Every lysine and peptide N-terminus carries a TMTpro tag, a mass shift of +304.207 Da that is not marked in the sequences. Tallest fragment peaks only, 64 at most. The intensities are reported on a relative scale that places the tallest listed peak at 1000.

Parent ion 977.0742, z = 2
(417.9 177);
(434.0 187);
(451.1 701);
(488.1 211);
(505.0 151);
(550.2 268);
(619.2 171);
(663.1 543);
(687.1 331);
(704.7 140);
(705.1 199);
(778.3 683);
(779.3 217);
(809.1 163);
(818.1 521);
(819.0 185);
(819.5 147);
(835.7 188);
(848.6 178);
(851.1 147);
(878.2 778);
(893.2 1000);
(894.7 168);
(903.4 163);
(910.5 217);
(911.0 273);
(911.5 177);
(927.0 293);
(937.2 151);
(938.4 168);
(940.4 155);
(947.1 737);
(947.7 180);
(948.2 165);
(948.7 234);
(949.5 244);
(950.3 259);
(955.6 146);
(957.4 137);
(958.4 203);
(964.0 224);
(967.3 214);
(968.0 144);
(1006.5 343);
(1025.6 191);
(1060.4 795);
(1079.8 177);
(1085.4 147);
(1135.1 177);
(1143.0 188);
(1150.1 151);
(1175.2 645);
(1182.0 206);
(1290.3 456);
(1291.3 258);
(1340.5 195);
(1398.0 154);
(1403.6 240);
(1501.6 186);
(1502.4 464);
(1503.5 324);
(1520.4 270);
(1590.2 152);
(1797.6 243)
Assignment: EATVLELN[Deamidated]DLVK
Posterior probability: 0.99
Formula: C75[13C]14H151N15[15N]4O28; Calculated monoisotopic mass: 1952.1327 Da; Share of listed intensity explained: 54%; Bonds covered: 10 of 11; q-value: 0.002; Observed mass: 1952.134 Da
Labelled peaks:
(417.9 177) unassigned;
(434.0 187) b1+;
(451.1 701) y1+;
(488.1 211) unassigned;
(505.0 151) b2+;
(550.2 268) y2+;
(619.2 171) unassigned;
(663.1 543) y3+;
(687.1 331) b4-H2O+;
(704.7 140) unassigned;
(705.1 199) b4+;
(778.3 683) y4+;
(779.3 217) y4+ isotope;
(809.1 163) unassigned;
(818.1 521) b5+;
(819.0 185) b5+ isotope;
(819.5 147) unassigned;
(835.7 188) unassigned;
(848.6 178) unassigned;
(851.1 147) unassigned;
(878.2 778) unassigned;
(893.2 1000) y5+;
(894.7 168) unassigned;
(903.4 163) unassigned;
(910.5 217) unassigned;
(911.0 273) unassigned;
(911.5 177) unassigned;
(927.0 293) unassigned;
(937.2 151) unassigned;
(938.4 168) unassigned;
(940.4 155) unassigned;
(947.1 737) b6+;
(947.7 180) unassigned;
(948.2 165) unassigned;
(948.7 234) unassigned;
(949.5 244) unassigned;
(950.3 259) unassigned;
(955.6 146) unassigned;
(957.4 137) unassigned;
(958.4 203) unassigned;
(964.0 224) unassigned;
(967.3 214) unassigned;
(968.0 144) precursor-H2O++;
(1006.5 343) y6+;
(1025.6 191) unassigned;
(1060.4 795) b7+;
(1079.8 177) unassigned;
(1085.4 147) unassigned;
(1135.1 177) unassigned;
(1143.0 188) unassigned;
(1150.1 151) unassigned;
(1175.2 645) b8+;
(1182.0 206) unassigned;
(1290.3 456) b9+;
(1291.3 258) b9+ isotope;
(1340.5 195) unassigned;
(1398.0 154) unassigned;
(1403.6 240) b10+;
(1501.6 186) y11-H2O+;
(1502.4 464) b11+;
(1503.5 324) b11+ isotope;
(1520.4 270) unassigned;
(1590.2 152) unassigned;
(1797.6 243) unassigned

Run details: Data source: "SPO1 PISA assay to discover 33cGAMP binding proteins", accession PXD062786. Taxon: Bacillus phage SPO1. Peptides were produced with trypsin as the protease. Note that the data were acquired on Orbitrap Eclipse with CID fragmentation. Low-resolution MS/MS; allow 0.5 m/z on fragment masses.